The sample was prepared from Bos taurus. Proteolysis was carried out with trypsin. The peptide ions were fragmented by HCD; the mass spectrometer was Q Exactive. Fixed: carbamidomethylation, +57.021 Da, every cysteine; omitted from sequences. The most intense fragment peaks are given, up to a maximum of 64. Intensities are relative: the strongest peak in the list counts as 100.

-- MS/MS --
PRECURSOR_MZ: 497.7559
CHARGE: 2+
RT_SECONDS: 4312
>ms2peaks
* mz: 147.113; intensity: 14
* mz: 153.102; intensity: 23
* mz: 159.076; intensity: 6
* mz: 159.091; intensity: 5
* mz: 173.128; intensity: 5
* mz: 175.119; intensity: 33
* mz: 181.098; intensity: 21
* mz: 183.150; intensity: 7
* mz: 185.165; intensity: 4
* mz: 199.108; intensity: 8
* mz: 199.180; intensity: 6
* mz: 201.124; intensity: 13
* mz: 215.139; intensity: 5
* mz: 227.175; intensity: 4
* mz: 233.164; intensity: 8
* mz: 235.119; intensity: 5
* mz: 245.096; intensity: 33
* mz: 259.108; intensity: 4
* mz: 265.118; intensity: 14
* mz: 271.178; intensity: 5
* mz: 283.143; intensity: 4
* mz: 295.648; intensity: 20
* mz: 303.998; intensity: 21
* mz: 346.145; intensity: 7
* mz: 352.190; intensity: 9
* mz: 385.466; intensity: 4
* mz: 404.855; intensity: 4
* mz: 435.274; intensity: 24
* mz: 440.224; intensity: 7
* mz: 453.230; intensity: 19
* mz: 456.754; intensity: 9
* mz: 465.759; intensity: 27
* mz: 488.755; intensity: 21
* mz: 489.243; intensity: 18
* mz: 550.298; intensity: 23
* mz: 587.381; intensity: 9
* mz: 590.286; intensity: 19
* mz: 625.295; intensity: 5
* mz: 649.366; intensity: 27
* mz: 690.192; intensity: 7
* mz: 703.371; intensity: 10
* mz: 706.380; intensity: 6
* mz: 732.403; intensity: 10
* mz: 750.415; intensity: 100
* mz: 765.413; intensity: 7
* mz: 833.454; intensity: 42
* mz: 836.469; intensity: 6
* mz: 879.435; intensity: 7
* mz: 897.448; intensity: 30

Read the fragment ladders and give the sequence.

The 2+ precursor ion, m/z 497.7559, has neutral mass 993.497 Da.

In the y series, reading runs from the C-terminus and begins at water plus a proton (19.018):
y1 175.119: +156.101 = R
y3 435.274: +260.155 = a mass that would fit F + L/I
y4 550.298: +115.024 = D
y5 649.366: +99.068 = V
y6 750.415: +101.049 = T
y7 897.448: +147.033 = M(+15.99)
What is left from the last y ion to MH+: 97.06 = P

b ladder, starting at 1.007 for a proton, read from the N-terminus:
b2 245.096: +244.089 = a mass that would fit D + E, or M(+15.99) + P
b3 346.145: +101.049 = T

So far the sequence reads PM[Oxidation]TVD[260.155 Da]R, with masses in place of the unread parts.

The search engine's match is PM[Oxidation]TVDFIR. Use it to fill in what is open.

The gap of 260.155 is FI, calculated 260.152.
Whole peptide: calculated 993.495 Da, measured 993.497.

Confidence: 0.98
Peak annotations:
  750.415 y6
  833.454 y7-CH4SO
  175.119 y1
  245.096 b2
  897.448 y7
  465.759 prec-CH4SO++
  649.366 y5
  435.274 y3
  550.298 y4
  181.098 b2-CH4SO
  488.755 prec-H2O++
  489.243 prec-NH3++
  201.124 internal-TV
  732.403 y6-H2O
  879.435 y7-H2O
  346.145 b3
  440.224 y7-H2O++
  173.128 internal-TV-CO
  271.178 y2-NH3